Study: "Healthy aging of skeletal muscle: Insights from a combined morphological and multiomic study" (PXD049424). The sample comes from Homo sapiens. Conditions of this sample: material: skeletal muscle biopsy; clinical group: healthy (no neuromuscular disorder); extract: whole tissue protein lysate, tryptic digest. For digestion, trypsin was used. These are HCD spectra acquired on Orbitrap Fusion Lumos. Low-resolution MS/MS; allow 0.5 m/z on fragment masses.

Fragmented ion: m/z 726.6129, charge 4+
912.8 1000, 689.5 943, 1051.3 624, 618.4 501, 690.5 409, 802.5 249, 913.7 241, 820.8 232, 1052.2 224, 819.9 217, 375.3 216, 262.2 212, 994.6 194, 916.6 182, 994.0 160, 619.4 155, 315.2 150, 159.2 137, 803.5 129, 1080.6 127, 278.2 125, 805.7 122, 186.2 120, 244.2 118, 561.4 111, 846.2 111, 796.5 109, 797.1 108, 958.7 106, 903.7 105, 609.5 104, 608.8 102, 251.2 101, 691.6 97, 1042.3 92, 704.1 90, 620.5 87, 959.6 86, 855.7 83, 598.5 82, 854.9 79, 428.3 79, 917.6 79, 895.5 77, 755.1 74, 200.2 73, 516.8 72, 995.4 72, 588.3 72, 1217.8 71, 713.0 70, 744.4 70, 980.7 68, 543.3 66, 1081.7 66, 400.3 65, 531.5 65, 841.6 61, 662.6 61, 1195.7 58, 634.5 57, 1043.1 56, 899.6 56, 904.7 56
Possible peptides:
  GKPEAHFSLIHYAGTVDYN[Deamidated]IAGWLDK | 75%
  GKPEAHFSLIHYAGTVDYNIAGWLDK with an M+1 precursor | 10%
  another sequence or form | 15%
Deamidation and a 13C precursor both add about 1 Da.
Fragment ions (best match): 159.2 is Imm-W | 186.2 is b2 | 244.2 is y2-H2O | 262.2 is y2 | 375.3 is y3 | 543.3 is y4-H2O | 561.4 is y4 | 598.5 is y10^2 | 608.8 is y16^3 or b17^3 | 609.5 is b11^2 | 618.4 is y5 | 619.4 is y5 13C | 689.5 is y6 | 690.5 is y6 13C | 755.1 is b14^2 | 796.5 is b15-H2O^2 | 802.5 is y7 | 803.5 is y7 13C | 805.7 is b15^2 | 846.2 is b16-H2O^2 | 854.9 is b16^2 | 899.6 is y8-H2O | 903.7 is b17-H2O^2 or y16-H2O^2 | 912.8 is y16^2 or b17^2 | 994.0 is b18^2 | 1051.3 is b19^2 | 1080.6 is y9 or b10 | 1195.7 is y10 | 1217.8 is b11